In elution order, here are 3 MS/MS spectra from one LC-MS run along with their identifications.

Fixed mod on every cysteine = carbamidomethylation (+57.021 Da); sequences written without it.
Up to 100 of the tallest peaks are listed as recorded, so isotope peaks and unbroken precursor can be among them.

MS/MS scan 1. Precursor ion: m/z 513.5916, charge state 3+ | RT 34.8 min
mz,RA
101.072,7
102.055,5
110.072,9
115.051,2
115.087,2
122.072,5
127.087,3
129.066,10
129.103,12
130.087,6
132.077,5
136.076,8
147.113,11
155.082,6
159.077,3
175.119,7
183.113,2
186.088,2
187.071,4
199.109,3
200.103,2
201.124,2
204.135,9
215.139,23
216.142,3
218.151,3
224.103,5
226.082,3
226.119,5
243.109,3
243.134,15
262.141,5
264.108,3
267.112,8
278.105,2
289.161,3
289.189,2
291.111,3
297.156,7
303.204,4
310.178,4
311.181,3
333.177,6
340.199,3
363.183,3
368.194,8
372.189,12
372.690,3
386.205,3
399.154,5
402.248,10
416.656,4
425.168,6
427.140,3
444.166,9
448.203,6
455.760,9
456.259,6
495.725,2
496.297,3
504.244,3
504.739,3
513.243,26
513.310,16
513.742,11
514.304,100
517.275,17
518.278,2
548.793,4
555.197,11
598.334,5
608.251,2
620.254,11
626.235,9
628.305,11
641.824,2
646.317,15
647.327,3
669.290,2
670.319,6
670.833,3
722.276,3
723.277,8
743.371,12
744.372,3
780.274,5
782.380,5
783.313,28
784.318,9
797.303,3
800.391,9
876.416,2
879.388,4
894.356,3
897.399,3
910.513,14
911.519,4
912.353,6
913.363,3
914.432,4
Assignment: GAAGGEGEPQVRPEGK
Estimated confidence: highly likely
Close rivals: none
Ion assignments: [(101.072, "a2"), (102.055, "imm. E"), (129.066, "b2"), (129.103, "y1-H2O"), (130.087, "y1-NH3"), (147.113, "y1"), (200.103, "b3"), (204.135, "y2"), (333.177, "y3"), (455.760, "y8(2+)"), (456.259, "y8(2+) M+1"), (548.793, "y10(2+)"), (641.824, "y12(2+)"), (910.513, "y8"), (911.519, "y8 M+1")]

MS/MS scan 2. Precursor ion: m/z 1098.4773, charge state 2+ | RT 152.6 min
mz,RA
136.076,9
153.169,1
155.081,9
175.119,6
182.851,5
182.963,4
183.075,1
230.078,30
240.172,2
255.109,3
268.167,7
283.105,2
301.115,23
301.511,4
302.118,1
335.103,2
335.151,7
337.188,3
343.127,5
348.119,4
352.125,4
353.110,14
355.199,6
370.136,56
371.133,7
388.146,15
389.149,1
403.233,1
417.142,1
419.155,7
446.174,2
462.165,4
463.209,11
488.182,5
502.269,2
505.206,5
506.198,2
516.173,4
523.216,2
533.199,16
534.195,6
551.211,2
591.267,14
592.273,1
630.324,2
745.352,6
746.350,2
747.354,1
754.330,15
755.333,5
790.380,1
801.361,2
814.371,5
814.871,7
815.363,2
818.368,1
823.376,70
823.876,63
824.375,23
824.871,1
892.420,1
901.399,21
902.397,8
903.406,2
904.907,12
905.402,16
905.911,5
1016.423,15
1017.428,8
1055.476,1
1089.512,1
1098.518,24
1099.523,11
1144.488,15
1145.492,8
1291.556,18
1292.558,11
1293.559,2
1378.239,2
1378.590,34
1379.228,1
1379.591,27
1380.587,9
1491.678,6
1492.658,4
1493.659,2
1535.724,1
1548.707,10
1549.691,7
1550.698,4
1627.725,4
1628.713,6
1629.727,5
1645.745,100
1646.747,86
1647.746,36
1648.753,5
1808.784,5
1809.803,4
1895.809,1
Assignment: DNASYPGLSFQDFYQQCR
Estimated confidence: almost certain
Close rivals: none
Ion assignments: [(136.076, "imm. Y"), (155.081, "PG internal"), (175.119, "y1"), (230.078, "b2"), (268.167, "PGL internal"), (283.105, "b3-H2O"), (301.115, "b3"), (302.118, "b3 M+1"), (335.151, "y2"), (355.199, "PGLS internal"), (370.136, "b4-H2O"), (388.146, "b4"), (389.149, "b4 M+1"), (463.209, "y3"), (502.269, "PGLSF internal"), (523.216, "a5"), (533.199, "b5-H2O"), (551.211, "b5"), (591.267, "y4"), (592.273, "y4 M+1"), (630.324, "PGLSFQ internal"), (754.330, "y5"), (755.333, "y5 M+1"), (814.371, "y13-H2O(2+)"), (814.871, "y13-NH3(2+)"), (818.368, "b8"), (823.376, "y13(2+)"), (823.876, "y13(2+) M+1"), (824.375, "y13(2+) M+2"), (824.871, "y13(2+) M+3"), (901.399, "y6"), (902.397, "y6 M+1"), (903.406, "y6 M+2"), (904.907, "y14(2+)"), (905.402, "b9"), (1016.423, "y7"), (1017.428, "y7 M+1"), (1144.488, "y8"), (1145.492, "y8 M+1"), (1291.556, "y9"), (1292.558, "y9 M+1"), (1293.559, "y9 M+2"), (1378.590, "y10"), (1379.591, "y10 M+1"), (1380.587, "y10 M+2"), (1491.678, "y11"), (1627.725, "y13-H2O"), (1628.713, "y13-NH3"), (1629.727, "y13-NH3 M+1"), (1645.745, "y13"), (1646.747, "y13 M+1"), (1647.746, "y13 M+2"), (1648.753, "y13 M+3")]

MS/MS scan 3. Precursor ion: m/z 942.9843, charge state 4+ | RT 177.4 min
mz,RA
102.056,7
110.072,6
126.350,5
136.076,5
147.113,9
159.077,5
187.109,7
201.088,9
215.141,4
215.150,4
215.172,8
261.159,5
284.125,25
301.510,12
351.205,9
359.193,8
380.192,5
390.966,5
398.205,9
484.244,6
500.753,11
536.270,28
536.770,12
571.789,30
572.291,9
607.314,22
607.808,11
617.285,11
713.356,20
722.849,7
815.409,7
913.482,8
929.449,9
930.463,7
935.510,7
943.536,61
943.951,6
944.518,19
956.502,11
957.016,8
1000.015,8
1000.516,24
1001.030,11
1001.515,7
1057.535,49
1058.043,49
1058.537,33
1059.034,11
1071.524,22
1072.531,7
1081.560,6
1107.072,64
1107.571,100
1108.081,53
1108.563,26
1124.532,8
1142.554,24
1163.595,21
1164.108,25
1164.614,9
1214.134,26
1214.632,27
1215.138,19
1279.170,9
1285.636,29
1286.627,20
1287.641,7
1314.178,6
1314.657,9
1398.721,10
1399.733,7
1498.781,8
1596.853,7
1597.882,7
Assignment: TGPAATTLTDAAAAETLVDSSEVVVIGFFKDVTSDAAK
Estimated confidence: highly likely
Close rivals: none
Ion assignments: [(102.056, "imm. E"), (147.113, "y1"), (159.077, "b2"), (201.088, "AE internal"), (380.192, "b5-H2O"), (398.205, "b5"), (929.449, "b10"), (956.502, "y18(2+)"), (1000.015, "y19(2+)"), (1057.535, "y20(2+)"), (1058.043, "y20(2+) M+1"), (1058.537, "y20(2+) M+2"), (1059.034, "y20(2+) M+3"), (1071.524, "b12"), (1072.531, "b12 M+1"), (1081.560, "y10"), (1107.072, "y21(2+)"), (1107.571, "y21(2+) M+1"), (1108.081, "y21(2+) M+2"), (1124.532, "b13-H2O"), (1142.554, "b13"), (1163.595, "y22(2+)"), (1214.134, "y23(2+)"), (1214.632, "y23(2+) M+1"), (1215.138, "y23(2+) M+2"), (1285.636, "y12"), (1314.178, "y25(2+)"), (1398.721, "y13"), (1399.733, "y13 M+1"), (1596.853, "y15")]

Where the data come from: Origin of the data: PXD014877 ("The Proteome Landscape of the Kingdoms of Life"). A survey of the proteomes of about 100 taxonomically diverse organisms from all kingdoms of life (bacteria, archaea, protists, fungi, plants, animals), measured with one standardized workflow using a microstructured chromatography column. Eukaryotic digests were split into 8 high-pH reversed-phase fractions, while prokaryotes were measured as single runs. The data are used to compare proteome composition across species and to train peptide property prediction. Sample details: organism: Gallus gallus; fraction: high-pH fraction 7. The peptides come from proteins digested with trypsin. Spectra were recorded on Q Exactive using HCD fragmentation.